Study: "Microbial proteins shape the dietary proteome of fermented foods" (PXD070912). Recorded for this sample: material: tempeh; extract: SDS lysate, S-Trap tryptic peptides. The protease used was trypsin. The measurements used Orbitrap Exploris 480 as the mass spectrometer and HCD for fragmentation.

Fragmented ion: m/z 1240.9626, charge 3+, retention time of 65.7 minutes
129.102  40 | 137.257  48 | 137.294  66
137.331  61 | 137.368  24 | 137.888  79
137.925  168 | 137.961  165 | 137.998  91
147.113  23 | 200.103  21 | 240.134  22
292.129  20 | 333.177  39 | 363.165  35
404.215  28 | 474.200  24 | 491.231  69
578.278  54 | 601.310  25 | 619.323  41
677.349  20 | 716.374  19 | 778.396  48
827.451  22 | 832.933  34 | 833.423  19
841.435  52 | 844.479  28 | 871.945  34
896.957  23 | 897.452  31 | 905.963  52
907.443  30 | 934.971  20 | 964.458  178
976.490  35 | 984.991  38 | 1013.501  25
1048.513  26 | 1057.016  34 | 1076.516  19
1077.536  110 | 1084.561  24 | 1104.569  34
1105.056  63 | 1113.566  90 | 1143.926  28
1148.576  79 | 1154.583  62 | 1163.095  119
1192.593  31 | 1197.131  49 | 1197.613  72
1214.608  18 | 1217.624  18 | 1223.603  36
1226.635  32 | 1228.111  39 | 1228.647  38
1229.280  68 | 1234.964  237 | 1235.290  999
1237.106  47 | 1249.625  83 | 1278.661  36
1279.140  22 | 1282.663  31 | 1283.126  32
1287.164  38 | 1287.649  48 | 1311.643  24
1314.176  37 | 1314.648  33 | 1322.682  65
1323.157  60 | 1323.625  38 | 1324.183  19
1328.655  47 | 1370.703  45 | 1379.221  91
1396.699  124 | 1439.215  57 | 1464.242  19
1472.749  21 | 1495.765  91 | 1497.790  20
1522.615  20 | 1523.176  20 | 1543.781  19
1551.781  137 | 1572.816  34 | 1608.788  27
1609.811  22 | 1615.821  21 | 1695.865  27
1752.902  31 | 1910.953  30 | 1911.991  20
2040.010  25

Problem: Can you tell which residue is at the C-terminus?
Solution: K (lysine).

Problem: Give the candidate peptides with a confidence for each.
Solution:
1) QYAQKPKPSEGNPQKEGTGSIVFTAIGETVSSAGEK, firm, 99%

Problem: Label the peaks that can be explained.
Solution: y1-H2O 129.102 | y1 147.113 | int AQ 200.103 | b2 292.129 | y3 333.177 | b3 363.165 | y4 404.215 | b4-NH3 474.200 | b4 491.231 | y6 578.278 | b5-H2O 601.310 | b5 619.323 | y7 677.349 | b6 716.374 | y8 778.396 | b7-NH3 827.451 | b15-NH3²⁺ 832.933 | b15²⁺ 841.435 | b7 844.479 | b16-H2O²⁺ 896.957 | b16-NH3²⁺ 897.452 | b16²⁺ 905.963 | y9 907.443 | y10 964.458 | b18-NH3²⁺ 976.490 | b18²⁺ 984.991 | b19²⁺ 1013.501 | b20-NH3²⁺ 1048.513 | b20²⁺ 1057.016 | y11 1077.536 | y22²⁺ 1084.561 | b21-H2O²⁺ 1104.569 | b21-NH3²⁺ 1105.056 | b21²⁺ 1113.566 | y34³⁺ 1143.926 | y12 1148.576 | b22-NH3²⁺ 1154.583 | b22²⁺ 1163.095 | y24²⁺ 1197.131 | b11-NH3 1197.613 | b11 1214.608 | b23-NH3²⁺ 1228.111 | prec-H2O³⁺ 1234.964 | prec-NH3³⁺ 1235.290 | y13 1249.625 | b24-NH3²⁺ 1278.661 | y26²⁺ 1282.663 | b24²⁺ 1287.164 | b12-NH3 1311.643 | b25-NH3²⁺ 1314.176 | b25²⁺ 1322.682 | b12 1328.655 | b26-NH3²⁺ 1370.703 | b26²⁺ 1379.221 | y14 1396.699 | y29²⁺ 1439.215 | y15 1495.765 | y31²⁺ 1551.781 | b31²⁺ 1615.821 | y17 1695.865 | y18 1752.902 | y20 1910.953 | y21 2040.010